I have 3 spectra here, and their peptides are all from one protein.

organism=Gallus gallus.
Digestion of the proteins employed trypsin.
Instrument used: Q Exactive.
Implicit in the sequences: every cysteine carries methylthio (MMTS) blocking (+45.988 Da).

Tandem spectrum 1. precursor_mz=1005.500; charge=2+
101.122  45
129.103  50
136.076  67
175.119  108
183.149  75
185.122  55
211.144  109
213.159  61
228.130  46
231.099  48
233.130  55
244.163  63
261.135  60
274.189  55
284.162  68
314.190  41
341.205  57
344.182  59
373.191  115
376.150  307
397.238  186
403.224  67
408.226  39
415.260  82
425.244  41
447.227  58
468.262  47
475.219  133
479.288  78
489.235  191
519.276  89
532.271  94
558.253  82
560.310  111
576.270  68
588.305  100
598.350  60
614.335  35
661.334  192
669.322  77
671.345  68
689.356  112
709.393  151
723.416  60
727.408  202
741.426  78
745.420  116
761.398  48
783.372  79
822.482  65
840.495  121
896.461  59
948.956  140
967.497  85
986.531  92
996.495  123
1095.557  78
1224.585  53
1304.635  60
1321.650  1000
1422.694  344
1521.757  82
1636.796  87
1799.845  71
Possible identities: {"LPYDVTPEQALNHEEVR": "99%"}
Assigned peaks: 136.076 = imm(Y), 175.119 = y1, 183.149 = a2, 211.144 = b2, 274.189 = y2, 376.150 = internal-PYD, 403.224 = y3, 475.219 = internal-PYDV, 489.235 = b4, 532.271 = y4, 560.310 = a5, 576.270 = internal-PYDVT, 588.305 = b5, 661.334 = y11++, 669.322 = y5, 671.345 = b6-H2O, 689.356 = b6, 761.398 = y13++, 783.372 = y6, 896.461 = y7, 948.956 = y16++, 967.497 = y8, 996.495 = precursor-H2O++, 1095.557 = y9, 1224.585 = y10, 1304.635 = y11-NH3, 1321.650 = y11, 1422.694 = y12, 1521.757 = y13, 1636.796 = y14, 1799.845 = y15

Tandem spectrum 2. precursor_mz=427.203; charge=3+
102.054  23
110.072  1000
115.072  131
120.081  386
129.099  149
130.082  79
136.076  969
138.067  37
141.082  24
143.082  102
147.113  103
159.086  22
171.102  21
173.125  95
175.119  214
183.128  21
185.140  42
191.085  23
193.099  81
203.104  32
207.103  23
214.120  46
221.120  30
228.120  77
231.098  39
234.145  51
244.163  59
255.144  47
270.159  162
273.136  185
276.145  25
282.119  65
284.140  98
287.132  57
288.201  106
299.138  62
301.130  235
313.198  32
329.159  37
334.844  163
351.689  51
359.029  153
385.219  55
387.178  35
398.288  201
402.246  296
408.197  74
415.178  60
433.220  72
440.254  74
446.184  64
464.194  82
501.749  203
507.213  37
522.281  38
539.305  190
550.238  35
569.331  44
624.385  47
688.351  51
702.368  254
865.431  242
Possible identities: {"GGYHYYHNLR": "99%"}
Assigned peaks: 110.072 = imm(H), 136.076 = imm(Y), 175.119 = y1, 270.159 = y4++, 273.136 = internal-YH-CO, 288.201 = y2, 301.130 = internal-YH, 351.689 = y5++, 385.219 = y3-NH3, 402.246 = y3, 408.197 = y9+++, 433.220 = y6++, 464.194 = internal-YHY, 501.749 = y7++, 522.281 = y4-NH3, 539.305 = y4, 702.368 = y5, 865.431 = y6

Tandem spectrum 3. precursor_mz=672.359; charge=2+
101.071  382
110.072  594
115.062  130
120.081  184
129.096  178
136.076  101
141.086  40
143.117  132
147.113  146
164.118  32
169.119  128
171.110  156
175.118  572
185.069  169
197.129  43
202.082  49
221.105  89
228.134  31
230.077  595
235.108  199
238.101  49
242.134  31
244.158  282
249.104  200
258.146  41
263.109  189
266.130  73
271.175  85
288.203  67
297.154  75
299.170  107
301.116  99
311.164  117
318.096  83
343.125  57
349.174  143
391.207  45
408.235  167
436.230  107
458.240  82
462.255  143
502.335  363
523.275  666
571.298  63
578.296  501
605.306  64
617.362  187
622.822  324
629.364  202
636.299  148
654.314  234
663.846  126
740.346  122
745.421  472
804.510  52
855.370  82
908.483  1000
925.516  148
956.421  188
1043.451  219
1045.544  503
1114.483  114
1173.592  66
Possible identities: {"VAQHYQDTLLR": "99%"}
Assigned peaks: 101.071 = imm(Q), 110.072 = imm(H), 136.076 = imm(Y), 143.117 = a2, 175.118 = y1, 271.175 = a3, 288.203 = y2, 299.170 = b3, 408.235 = a4, 436.230 = b4, 502.335 = y4, 523.275 = y8++, 578.296 = y9-H2O++, 617.362 = y5, 622.822 = y10++, 663.846 = precursor-NH3++, 745.421 = y6, 908.483 = y7, 1045.544 = y8, 1173.592 = y9

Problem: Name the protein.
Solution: IQ motif containing GTPase activating protein 3 (IQGAP1, A0A8V0WZC4).